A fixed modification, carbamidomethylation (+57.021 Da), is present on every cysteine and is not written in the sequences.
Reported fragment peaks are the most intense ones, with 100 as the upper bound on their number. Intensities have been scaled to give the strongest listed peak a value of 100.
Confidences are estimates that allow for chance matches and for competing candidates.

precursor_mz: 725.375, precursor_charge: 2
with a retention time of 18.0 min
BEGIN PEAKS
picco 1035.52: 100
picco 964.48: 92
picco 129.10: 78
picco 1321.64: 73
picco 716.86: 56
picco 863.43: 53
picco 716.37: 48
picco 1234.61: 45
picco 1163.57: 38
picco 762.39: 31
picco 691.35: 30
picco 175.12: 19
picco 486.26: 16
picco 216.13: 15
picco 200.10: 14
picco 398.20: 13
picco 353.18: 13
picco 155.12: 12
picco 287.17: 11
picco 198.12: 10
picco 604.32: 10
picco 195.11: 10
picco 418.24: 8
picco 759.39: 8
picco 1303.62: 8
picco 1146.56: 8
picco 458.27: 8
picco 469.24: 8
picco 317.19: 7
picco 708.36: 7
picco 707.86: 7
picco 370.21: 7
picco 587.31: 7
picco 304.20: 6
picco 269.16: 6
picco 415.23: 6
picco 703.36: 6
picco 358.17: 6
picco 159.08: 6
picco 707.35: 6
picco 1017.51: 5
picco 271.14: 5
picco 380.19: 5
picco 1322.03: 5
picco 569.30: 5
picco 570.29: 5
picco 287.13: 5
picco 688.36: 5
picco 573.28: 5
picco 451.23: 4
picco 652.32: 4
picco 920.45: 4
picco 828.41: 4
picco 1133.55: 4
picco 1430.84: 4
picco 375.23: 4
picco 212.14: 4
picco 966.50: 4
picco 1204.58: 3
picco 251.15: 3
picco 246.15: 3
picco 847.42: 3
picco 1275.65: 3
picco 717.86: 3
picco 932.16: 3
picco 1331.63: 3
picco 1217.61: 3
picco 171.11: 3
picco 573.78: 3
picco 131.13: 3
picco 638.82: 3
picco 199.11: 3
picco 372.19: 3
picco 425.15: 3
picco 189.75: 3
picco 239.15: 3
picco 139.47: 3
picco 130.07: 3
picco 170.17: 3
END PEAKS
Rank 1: KSAQATTASWTAAR [confident]
Modifications: none | Formula: C61H100N20O21 | Matched intensity: 78% | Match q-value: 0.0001 | Protein match: FACT complex subunit spt-16 (spt-16, Q9N5R9) | Location: 183-196 | Organism: Caenorhabditis elegans | Measured neutral mass: 1448.735 Da | Residues the ladder does not order: none
Assignments: internal-SA 159.08 | y(1) 175.12 | b(2)-H2O 198.12 | b(2)-NH3 199.11 | internal-AQ 200.10 | b(2) 216.13 | y(2) 246.15 | b(3)-H2O 269.16 | internal-AQA 271.14 | internal-SAQ 287.13 | b(3) 287.17 | y(3) 317.19 | internal-SAQA 358.17 | internal-AQAT 372.19 | b(4)-NH3 398.20 | b(4) 415.23 | y(4) 418.24 | a(5) 458.27 | b(5)-NH3 469.24 | b(5) 486.26 | b(6)-H2O 569.30 | b(6)-NH3 570.29 | y(11)-H2O++ 573.28 | y(11)-NH3++ 573.78 | b(6) 587.31 | y(5) 604.32 | y(13)-H2O++ 652.32 | b(7) 688.36 | y(6) 691.35 | p-H2O++ 716.37 | p-NH3++ 716.86 | b(8) 759.39 | y(7) 762.39 | b(9)-H2O 828.41 | y(8) 863.43 | y(9) 964.48 | y(10)-H2O 1017.51 | y(10) 1035.52 | b(11) 1133.55 | y(11)-NH3 1146.56 | y(11) 1163.57 | b(12) 1204.58 | y(12) 1234.61 | y(13)-H2O 1303.62 | y(13) 1321.64

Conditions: The specimen is from Caenorhabditis elegans. Experimental condition: material: embryos; treatment: heat stress (26 °C); extract: GFP-Trap immunoprecipitation. enzyme=trypsin. Precursors were fragmented using HCD; instrument: Orbitrap Exploris 480.